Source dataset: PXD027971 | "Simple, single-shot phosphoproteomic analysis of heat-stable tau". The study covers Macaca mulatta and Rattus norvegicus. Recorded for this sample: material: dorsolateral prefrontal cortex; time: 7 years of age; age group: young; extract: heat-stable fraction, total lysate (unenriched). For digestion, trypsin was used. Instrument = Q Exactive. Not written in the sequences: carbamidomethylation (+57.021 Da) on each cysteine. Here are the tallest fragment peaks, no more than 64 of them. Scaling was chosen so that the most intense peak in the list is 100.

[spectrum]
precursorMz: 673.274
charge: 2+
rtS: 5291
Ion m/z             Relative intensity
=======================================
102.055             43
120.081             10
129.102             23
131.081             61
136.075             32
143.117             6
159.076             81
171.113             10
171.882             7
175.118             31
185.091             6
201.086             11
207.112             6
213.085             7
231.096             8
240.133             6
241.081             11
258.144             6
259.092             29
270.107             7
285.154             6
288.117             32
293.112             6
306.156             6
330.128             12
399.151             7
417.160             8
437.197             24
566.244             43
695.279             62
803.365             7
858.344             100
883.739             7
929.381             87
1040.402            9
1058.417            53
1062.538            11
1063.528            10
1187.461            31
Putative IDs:
1. SAEEAYEEMMR	99%
Monoisotopic mass: 1344.5326 Da
Explained intensity: 85%
Bond coverage: 9 of 10
Observed mass: 1344.533 Da
Residues whose order the peaks leave open: S1-A2
Annotated peaks: 175.118 = y1+ | 306.156 = y2+ | 437.197 = y3+ | 566.244 = y4+ | 695.279 = y5+ | 858.344 = y6+ | 929.381 = y7+ | 1058.417 = y8+ | 1187.461 = y9+ | 159.076 = b2+ | 288.117 = b3+ | 417.160 = b4+ | 270.107 = b3-H2O+ | 399.151 = b4-H2O+ | 131.081 = a2+ | 201.086 = int AE | 231.096 = int EE-CO | 241.081 = int EE-H2O | 259.092 = int EE | 293.112 = int YE | 330.128 = int AEE | 102.055 = E immonium | 136.075 = Y immonium